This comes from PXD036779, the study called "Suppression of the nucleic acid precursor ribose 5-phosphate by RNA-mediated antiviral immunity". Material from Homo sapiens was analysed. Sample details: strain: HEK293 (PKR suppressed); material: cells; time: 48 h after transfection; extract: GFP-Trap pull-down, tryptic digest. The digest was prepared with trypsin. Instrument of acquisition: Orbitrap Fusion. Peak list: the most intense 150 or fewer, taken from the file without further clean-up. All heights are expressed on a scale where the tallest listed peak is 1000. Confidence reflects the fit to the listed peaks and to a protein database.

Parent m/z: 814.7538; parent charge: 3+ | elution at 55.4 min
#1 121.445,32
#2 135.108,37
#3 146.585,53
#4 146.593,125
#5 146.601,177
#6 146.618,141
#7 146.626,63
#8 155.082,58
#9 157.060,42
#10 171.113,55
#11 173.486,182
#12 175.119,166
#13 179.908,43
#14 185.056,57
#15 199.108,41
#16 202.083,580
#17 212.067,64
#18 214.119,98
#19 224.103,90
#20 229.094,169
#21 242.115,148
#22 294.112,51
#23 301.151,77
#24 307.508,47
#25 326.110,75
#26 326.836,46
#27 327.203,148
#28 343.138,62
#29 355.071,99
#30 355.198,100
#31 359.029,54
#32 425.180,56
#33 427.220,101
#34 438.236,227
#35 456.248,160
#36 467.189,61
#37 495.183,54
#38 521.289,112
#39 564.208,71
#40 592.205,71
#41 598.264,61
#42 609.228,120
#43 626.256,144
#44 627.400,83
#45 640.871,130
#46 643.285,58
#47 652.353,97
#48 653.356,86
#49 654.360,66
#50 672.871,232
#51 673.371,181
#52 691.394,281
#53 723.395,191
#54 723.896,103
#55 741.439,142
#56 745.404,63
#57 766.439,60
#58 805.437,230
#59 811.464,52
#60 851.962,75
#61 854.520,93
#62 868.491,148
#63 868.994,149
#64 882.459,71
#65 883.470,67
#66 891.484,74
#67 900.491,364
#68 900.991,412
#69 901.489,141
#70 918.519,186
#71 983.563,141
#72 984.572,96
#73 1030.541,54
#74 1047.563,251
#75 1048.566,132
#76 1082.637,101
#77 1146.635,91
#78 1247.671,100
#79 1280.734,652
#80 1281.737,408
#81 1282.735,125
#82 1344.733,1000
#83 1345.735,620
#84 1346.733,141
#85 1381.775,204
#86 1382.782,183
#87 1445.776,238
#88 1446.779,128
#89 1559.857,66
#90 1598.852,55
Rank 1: SNVNNNPGSITPTVELNGLAM[+15.9949]KR
Reliability: 99%
PTMs: oxidation on M21
Elemental formula: C101H172N32O36S
Monoisotopic mass: 2441.2333 Da
Explained intensity: 77%
Cleavages seen: 14 of 22
Observed mass: 2441.240 Da
Labelled peaks:
| m/z | ion |
|---|---|
| 155.082 | internal PG |
| 171.113 | internal GL |
| 175.119 | y1 |
| 185.056 | b2-17 |
| 199.108 | internal TP |
| 202.083 | b2 |
| 214.119 | internal NV |
| 224.103 | internal PGS-18 |
| 229.094 | internal NN |
| 242.115 | internal PGS |
| 301.151 | b3 |
| 343.138 | internal NNN |
| 355.198 | internal PGSI |
| 427.220 | internal PTVE |
| 456.248 | internal VELN |
| 521.289 | y4 |
| 626.256 | b6-17 |
| 640.871 | y12-64(2+) |
| 643.285 | b6 |
| 672.871 | y12(2+) |
| 673.371 | y12(2+) iso1 |
| 691.394 | y6 |
| 723.395 | y13(2+) |
| 723.896 | y13(2+) iso1 |
| 741.439 | y7-64 |
| 805.437 | y7 |
| 851.962 | y16(2+) |
| 854.520 | y8-64 |
| 868.491 | y17-64(2+) |
| 868.994 | y17-64(2+) iso1 |
| 891.484 | y17-18(2+) |
| 900.491 | y17(2+) |
| 900.991 | y17(2+) iso1 |
| 901.489 | y17(2+) iso2 |
| 918.519 | y8 |
| 983.563 | y9-64 |
| 984.572 | y9-64 iso1 |
| 1030.541 | y9-17 |
| 1047.563 | y9 |
| 1048.566 | y9 iso1 |
| 1082.637 | y10-64 |
| 1146.635 | y10 |
| 1247.671 | y11 |
| 1280.734 | y12-64 |
| 1281.737 | y12-64 iso1 |
| 1282.735 | y12-64 iso2 |
| 1344.733 | y12 |
| 1345.735 | y12 iso1 |
| 1346.733 | y12 iso2 |
| 1381.775 | y13-64 |
| 1382.782 | y13-64 iso1 |
| 1445.776 | y13 |
| 1446.779 | y13 iso1 |